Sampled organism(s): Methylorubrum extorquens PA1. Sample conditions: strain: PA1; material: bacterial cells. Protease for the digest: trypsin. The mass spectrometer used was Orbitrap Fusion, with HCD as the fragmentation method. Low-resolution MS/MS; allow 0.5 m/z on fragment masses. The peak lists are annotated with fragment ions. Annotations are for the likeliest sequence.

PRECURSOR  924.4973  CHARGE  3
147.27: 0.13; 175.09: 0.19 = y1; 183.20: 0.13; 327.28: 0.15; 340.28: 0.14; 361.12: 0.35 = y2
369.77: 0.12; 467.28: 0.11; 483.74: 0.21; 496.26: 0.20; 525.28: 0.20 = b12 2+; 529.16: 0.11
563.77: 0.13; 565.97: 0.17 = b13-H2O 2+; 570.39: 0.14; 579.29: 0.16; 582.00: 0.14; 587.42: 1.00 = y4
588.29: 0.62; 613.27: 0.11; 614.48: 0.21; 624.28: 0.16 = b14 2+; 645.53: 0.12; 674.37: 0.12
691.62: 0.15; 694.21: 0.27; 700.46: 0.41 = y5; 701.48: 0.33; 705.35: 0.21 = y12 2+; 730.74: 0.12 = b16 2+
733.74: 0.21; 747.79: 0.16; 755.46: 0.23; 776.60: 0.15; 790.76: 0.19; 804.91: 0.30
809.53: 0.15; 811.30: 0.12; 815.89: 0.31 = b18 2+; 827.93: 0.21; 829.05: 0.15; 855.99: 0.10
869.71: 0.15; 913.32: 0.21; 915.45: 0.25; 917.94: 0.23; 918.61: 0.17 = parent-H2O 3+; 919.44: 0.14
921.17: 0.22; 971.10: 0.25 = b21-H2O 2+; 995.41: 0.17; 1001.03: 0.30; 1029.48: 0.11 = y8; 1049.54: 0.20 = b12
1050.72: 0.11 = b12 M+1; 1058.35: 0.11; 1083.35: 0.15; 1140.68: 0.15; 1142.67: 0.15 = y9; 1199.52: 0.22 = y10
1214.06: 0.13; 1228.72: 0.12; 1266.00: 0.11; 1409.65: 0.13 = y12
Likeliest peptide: GGEVGAHILSGAVVDPLGLDTLLPEWR, good
Modified residues: none
Intensity explained: 35%
Bond coverage: 11 of 26